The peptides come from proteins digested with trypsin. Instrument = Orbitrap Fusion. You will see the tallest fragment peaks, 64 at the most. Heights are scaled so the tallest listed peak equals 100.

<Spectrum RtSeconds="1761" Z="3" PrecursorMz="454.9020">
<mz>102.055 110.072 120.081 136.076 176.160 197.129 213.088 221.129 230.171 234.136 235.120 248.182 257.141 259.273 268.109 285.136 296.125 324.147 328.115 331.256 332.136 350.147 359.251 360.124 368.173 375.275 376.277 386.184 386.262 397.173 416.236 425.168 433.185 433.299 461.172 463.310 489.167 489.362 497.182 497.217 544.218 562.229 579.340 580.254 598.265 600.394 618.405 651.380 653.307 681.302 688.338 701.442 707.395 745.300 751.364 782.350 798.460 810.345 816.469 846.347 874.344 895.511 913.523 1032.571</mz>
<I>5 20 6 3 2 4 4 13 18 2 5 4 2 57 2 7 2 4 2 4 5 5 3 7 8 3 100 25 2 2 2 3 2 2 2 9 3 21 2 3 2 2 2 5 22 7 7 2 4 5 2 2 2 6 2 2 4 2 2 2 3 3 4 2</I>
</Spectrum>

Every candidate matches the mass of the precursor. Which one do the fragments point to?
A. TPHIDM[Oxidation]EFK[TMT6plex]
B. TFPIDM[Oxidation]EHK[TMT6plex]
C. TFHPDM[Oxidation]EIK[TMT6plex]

Answer: C

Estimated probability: 0.99
Assignments: 376.28 (y_1); 489.36 (y_2); 618.41 (y_3); 386.18 (b_3); 598.27 (b_5); 745.30 (b_6); 874.34 (b_7); 359.25 (y_1-NH3); 600.39 (y_3-H2O); 701.44 (y_4-CH4SO); 816.47 (y_5-CH4SO); 913.52 (y_6-CH4SO); 368.17 (b_3-H2O); 580.25 (b_5-H2O); 681.30 (b_6-CH4SO); 810.35 (b_7-CH4SO); 221.13 (a_2); 846.35 (a_7); 213.09 (int. PD); 235.12 (int. HP); 257.14 (int. FH-CO); 285.14 (int. FH); 350.15 (int. HPD); 360.12 (int. PDM[Oxidation]); 489.17 (int. PDM[Oxidation]E); 497.18 (int. HPDM[Oxidation]); 497.22 (int. FHPD); 102.06 (imm. E); 110.07 (imm. H); 120.08 (imm. F); 230.17 (cleaved tag)